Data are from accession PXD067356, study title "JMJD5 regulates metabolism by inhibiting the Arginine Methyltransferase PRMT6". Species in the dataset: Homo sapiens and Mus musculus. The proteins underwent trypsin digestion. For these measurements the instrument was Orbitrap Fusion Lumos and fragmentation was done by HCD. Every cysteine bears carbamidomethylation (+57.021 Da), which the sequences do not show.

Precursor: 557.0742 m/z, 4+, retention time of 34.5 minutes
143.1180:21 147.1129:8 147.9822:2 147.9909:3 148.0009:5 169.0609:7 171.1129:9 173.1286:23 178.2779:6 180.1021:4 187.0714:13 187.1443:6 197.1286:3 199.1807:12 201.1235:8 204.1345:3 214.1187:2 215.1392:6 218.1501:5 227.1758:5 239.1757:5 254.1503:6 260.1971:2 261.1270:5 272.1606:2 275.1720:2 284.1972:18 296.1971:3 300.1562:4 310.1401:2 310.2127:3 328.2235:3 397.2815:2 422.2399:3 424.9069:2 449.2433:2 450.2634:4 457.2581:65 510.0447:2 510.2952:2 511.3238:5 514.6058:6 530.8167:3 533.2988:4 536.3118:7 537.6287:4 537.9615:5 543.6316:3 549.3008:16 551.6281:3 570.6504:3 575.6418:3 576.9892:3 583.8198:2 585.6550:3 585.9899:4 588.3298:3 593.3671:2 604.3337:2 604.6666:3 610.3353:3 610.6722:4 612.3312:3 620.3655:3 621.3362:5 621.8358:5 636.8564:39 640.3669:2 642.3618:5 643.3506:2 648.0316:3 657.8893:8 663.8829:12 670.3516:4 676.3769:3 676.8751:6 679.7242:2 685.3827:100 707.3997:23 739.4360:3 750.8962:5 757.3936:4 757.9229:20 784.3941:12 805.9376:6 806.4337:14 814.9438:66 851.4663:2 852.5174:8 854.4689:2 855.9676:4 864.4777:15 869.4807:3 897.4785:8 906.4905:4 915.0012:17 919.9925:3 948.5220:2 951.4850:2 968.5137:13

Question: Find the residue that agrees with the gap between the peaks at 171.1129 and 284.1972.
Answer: The residue mass of leucine or isoleucine (L/I) is 113.0841, which matches the gap of 113.0843.

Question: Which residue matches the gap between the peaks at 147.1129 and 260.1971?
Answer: The match is leucine or isoleucine (L/I): gap 113.0842, residue mass 113.0841.

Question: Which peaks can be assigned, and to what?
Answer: 147.1129 (y1), 260.1971 (y2), 187.1443 (y3^2), 620.3655 (y11^2), 663.8829 (y12^2), 707.3997 (y13^2), 757.9229 (y14^2), 814.9438 (y15^2), 543.6316 (y15^3), 864.4777 (y16^2), 915.0012 (y17^2), 610.3353 (y17^3), 648.0316 (y18^3), 171.1129 (b2), 284.1972 (b3), 397.2815 (b4), 805.9376 (y15-H2O^2), 806.4337 (y15-NH3^2), 855.9676 (y16-NH3^2), 906.4905 (y17-NH3^2), 143.1180 (a2), 310.2127 (int LLT-H2O), 328.2235 (int LLT), 610.6722 (y17^3 13C)

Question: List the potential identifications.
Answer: GLLLTVNTSSQNGRPGRTLIK
Confidence: 0.99
Other candidates: nothing close